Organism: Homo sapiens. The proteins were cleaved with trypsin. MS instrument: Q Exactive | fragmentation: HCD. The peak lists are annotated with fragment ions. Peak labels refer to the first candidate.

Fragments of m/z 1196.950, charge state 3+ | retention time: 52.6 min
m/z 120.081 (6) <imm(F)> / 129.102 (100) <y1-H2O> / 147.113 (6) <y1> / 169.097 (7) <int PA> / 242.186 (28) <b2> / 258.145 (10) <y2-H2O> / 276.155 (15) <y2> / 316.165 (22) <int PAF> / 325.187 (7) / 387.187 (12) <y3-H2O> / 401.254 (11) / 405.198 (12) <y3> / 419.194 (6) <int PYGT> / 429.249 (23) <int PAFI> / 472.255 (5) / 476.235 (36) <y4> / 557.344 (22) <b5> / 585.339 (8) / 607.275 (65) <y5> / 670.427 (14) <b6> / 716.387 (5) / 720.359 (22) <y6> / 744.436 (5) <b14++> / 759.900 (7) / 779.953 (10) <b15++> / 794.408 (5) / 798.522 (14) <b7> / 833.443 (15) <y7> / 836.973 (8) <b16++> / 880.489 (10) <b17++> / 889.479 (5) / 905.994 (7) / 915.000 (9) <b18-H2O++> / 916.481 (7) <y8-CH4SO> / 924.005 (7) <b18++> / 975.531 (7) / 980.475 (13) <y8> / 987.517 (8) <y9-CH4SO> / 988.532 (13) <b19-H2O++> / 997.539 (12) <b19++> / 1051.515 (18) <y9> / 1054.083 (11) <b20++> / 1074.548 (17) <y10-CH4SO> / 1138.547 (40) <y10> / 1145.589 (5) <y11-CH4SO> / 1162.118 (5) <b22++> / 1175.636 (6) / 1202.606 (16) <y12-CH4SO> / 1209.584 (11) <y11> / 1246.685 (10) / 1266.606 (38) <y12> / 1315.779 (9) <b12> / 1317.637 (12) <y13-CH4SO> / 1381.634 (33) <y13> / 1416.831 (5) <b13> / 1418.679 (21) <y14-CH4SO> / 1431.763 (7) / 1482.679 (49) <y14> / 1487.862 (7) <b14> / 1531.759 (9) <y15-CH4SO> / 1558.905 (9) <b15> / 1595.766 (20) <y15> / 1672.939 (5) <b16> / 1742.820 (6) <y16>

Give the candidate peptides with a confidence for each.
LKPAFIKPYGTVTAANSSFLTDGASAM(ox)LIMAEEK (confidence 0.99)

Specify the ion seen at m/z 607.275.
m/z 607.275 is assigned as y5, that is, the last 5 residues (MAEEK), charge 1+.

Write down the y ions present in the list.
y1, y2, y3, y4, y5, y6, y7, y8, y9, y10, y11, y12, y13, y14, y15 and y16.

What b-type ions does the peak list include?
b2, b5, b6, b7, b12, b13, b14, b15, b16, b17, b18, b19, b20 and b22.